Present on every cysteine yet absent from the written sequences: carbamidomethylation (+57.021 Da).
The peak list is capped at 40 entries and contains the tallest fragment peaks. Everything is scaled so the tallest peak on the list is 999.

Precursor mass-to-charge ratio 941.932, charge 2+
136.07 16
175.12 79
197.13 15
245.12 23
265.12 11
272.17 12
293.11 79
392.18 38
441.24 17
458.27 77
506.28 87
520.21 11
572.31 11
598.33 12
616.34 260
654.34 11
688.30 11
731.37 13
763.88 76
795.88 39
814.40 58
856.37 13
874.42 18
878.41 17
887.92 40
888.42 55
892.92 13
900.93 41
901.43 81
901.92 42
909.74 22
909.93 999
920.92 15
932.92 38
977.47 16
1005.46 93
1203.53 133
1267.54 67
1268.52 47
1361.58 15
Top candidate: YEVVNREDM(ox)DGTPVSR - 90%
Formula: C77H123N23O30S
Monoisotopic mass: 1881.8527 Da
Explained intensity: 72%
Bond coverage: 7 of 15
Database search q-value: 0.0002
Source protein: RNA pseudouridine synthase (PTTT1_LOCUS44102, A0A8J9TW21)
Protein positions: 13-28
Species: Phaeodactylum tricornutum
Observed mass: 1881.849 Da
Fragment ions:
136.07 16 imm Y
175.12 79 y1
197.13 15 none
245.12 23 y2-NH3
265.12 11 a2
272.17 12 none
293.11 79 b2
392.18 38 b3
441.24 17 y4-NH3
458.27 77 y4
506.28 87 none
520.21 11 none
572.31 11 none
598.33 12 y6-H2O
616.34 260 y6
654.34 11 none
688.30 11 y12-NH3++
731.37 13 y7
763.88 76 y14-CH4SO++
795.88 39 y14++
814.40 58 y8-CH4SO
856.37 13 none
874.42 18 none
878.41 17 y8
887.92 40 none
888.42 55 none
892.92 13 none
900.93 41 none
901.43 81 none
901.92 42 none
909.74 22 none
909.93 999 prec-CH4SO++
920.92 15 none
932.92 38 prec-H2O++
977.47 16 a8
1005.46 93 b8
1203.53 133 none
1267.54 67 none
1268.52 47 none
1361.58 15 none

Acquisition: The sample material stems from Phaeodactylum tricornutum. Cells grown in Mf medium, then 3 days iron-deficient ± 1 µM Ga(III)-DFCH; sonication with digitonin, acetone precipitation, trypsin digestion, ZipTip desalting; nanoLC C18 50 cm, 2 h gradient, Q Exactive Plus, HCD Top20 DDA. Recorded for this sample: material: cells. Enzyme used for proteolysis: trypsin. Instrument = Q Exactive Plus.